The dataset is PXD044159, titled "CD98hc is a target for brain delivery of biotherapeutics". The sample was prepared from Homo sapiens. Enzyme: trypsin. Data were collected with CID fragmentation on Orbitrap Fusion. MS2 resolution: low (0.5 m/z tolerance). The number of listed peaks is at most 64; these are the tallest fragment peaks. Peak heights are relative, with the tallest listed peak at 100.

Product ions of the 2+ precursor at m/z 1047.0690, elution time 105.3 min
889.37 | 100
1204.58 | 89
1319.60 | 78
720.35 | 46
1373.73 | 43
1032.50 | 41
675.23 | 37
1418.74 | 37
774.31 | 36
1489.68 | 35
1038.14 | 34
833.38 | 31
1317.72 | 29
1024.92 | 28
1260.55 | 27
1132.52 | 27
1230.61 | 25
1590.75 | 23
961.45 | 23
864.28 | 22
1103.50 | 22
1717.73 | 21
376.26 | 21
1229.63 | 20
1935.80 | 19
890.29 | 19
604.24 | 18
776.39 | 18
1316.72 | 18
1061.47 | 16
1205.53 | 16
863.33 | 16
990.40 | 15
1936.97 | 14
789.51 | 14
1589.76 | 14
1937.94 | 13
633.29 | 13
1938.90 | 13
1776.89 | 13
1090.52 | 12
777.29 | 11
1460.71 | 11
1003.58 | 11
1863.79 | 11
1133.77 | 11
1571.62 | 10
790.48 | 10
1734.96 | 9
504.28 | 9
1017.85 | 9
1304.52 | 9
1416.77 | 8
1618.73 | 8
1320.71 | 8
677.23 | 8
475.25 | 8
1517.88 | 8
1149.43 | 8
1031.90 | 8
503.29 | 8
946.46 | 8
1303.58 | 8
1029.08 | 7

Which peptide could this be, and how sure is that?
(tmt)-SWTAVDTAAQISEQK(tmt)
Match probability: 0.99

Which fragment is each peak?
m/z 376.26: y1
m/z 504.28: y2
m/z 633.29: y3
m/z 720.35: y4
m/z 833.38: y5
m/z 961.45: y6
m/z 1032.50: y7
m/z 1103.50: y8
m/z 1204.58: y9
m/z 1319.60: y10
m/z 1418.74: y11
m/z 1489.68: y12
m/z 1590.75: y13
m/z 1776.89: y14
m/z 503.29: b2
m/z 604.24: b3
m/z 675.23: b4
m/z 774.31: b5
m/z 889.37: b6
m/z 990.40: b7
m/z 1061.47: b8
m/z 1132.52: b9
m/z 1260.55: b10
m/z 1373.73: b11
m/z 1460.71: b12
m/z 1589.76: b13
m/z 1717.73: b14
m/z 1571.62: b13-H2O
m/z 475.25: a2
m/z 1038.14: p-H2O²⁺
m/z 890.29: b6+i
m/z 1205.53: y9+i
m/z 1320.71: y10+i

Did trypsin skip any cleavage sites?
No site was missed.

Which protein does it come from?
HLA class I histocompatibility antigen, alpha chain E (HLA-E, P13747), residues 153 to 167.